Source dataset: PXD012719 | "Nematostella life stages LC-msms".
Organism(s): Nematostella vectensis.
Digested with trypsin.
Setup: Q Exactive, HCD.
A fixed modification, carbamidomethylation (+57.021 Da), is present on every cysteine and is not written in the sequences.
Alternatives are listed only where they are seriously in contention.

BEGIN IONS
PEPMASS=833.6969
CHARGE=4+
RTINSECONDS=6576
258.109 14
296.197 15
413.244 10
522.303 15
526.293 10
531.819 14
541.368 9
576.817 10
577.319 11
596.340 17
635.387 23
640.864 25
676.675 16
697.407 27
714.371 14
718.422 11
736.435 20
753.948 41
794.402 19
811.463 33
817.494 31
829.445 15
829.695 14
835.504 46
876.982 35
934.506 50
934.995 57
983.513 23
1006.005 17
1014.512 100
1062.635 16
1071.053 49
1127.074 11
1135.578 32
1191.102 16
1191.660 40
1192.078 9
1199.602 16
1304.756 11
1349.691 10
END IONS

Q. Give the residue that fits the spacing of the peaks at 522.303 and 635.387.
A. Delta = 113.084; match: leucine or isoleucine (L/I) (residue mass 113.084).

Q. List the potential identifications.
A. VTLAHLTVVQELCDMDLLKTPEHFPIRR
Est. probability: 99%

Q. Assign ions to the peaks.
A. QE internal = 258.109, b3-18 = 296.197, y6(2+) = 413.244, b5 = 522.303, y8(2+) = 526.293, b10(2+) = 531.819, y9(2+) = 576.817, y9(2+) isotope = 577.319, b11(2+) = 596.340, b6 = 635.387, y10(2+) = 640.864, y16(3+) = 676.675, y11(2+) = 697.407, y17(3+) = 714.371, b7-18 = 718.422, b7 = 736.435, y12(2+) = 753.948, y13(2+) = 811.463, b8-18 = 817.494, precursor-17(4+) = 829.445, precursor-17(4+) isotope = 829.695, b8 = 835.504, y14(2+) = 876.982, y16-17(2+) = 1006.005, y16(2+) = 1014.512, b10 = 1062.635, y17(2+) = 1071.053, y18(2+) = 1135.578, y19(2+) = 1199.602, b12 = 1304.756

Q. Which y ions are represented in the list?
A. y6, y8, y9, y10, y11, y12, y13, y14, y16, y17, y18 and y19.

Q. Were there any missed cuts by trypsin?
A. After K19 and R27; 2 in total.

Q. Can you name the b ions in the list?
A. b5, b6, b7, b8, b10, b11 and b12.

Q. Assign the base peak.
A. m/z 1014.512 is y16(2+): the last 16 residues (CDMDLLKTPEHFPIRR), charge 2+.